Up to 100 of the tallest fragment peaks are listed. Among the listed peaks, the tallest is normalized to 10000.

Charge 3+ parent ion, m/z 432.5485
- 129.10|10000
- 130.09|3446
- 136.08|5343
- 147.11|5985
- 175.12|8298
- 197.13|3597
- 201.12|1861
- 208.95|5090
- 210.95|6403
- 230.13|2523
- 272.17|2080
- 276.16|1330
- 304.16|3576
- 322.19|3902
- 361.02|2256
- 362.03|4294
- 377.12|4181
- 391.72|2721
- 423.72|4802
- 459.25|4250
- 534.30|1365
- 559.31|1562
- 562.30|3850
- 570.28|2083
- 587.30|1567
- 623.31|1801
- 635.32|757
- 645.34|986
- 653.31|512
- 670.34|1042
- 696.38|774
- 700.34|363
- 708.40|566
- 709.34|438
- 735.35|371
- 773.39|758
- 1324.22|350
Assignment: RYIEM[Oxidation]QHFR (0.99)
Modifications: oxidation on M5
Chemical formula: C57H86N18O15S
Calculated mass: 1294.6241 Da
Precursor error: -0.3 ppm
Matched intensity: 33%
Backbone bonds with an ion: 5 of 8
Protein match: ATP-dependent DNA/RNA helicase DHX36 (DHX36, Q9H2U1)
Cleavage: one end was not made by the enzyme
Residues the ladder does not order: R1-E4
Ion assignments: y1 (175.12); y2 (322.19); y3 (459.25); y3^2+ (230.13); y4 (587.30); b4 (562.30); b5 (709.34); y5-CH4SO (670.34); b5-CH4SO (645.34); b6-CH4SO (773.39); a4 (534.30); Y immonium (136.08)

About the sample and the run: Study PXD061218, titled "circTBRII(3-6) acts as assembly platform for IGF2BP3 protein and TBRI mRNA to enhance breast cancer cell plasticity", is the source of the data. organism=Homo sapiens. Experimental condition: strain: MDA-MB-231; material: cell lysate; extract: RNA pull-down with biotinylated antisense probe, on-bead tryptic digest. The proteins underwent trypsin digestion. Fragmentation was carried out by HCD, with Orbitrap Exploris 480 as the instrument.